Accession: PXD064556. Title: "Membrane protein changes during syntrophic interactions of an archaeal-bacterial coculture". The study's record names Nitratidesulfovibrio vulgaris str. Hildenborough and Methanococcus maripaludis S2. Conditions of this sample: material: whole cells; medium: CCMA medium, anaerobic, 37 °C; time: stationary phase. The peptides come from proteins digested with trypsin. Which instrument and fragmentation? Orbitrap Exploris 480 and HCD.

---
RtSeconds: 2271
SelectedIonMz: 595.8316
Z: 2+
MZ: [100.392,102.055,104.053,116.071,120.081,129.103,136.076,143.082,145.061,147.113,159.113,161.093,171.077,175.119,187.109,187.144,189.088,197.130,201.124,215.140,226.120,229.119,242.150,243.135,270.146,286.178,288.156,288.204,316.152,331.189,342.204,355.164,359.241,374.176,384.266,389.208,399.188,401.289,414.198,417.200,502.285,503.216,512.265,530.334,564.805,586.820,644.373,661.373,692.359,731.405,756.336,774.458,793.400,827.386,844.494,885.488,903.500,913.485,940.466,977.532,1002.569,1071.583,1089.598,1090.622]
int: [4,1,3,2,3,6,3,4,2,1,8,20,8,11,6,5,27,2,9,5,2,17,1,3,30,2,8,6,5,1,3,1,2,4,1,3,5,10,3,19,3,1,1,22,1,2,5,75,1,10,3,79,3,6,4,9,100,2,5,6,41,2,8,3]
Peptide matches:
1. TSVEIMELLR	99%
Elemental formula: C51H91N13O17S | Monoisotopic mass: 1189.6377 Da | Precursor error: +9.2 ppm | Matched intensity: 85% | Protein match: Phosphonates import ATP-binding protein PhnC (phnC, Q72AQ6) | Protein positions: 196-205
Ion assignments:
903.500: y7
774.458: y6
661.373: y5
1002.569: y8
270.146: b3-18
189.088: b2
530.334: y4
161.093: a2
417.200: b4
229.119: internal-VE
175.119: y1
401.289: y3
201.124: internal-VE-28
885.488: y7-18
288.156: b3
171.077: b2-18
1089.598: y9
159.113: internal-SV-28
187.109: internal-SV
288.204: y2
316.152: internal-SVE
399.188: b4-18
215.140: internal-EI-28
374.176: internal-EIM
342.204: internal-VEI
389.208: a4
104.053: M immonium
243.135: internal-EI
586.820: p-18^2+
1071.583: y9-18
102.055: E immonium
503.216: internal-EIME
384.266: y3-17
331.189: y5^2+
Likely co-fragmented peptide: QGRPAMDALLSGLDLAR/3 at m/z 595.32, with y3 359.241, y6 644.373, y7 731.405, b8 827.386, y8 844.494, b9 940.466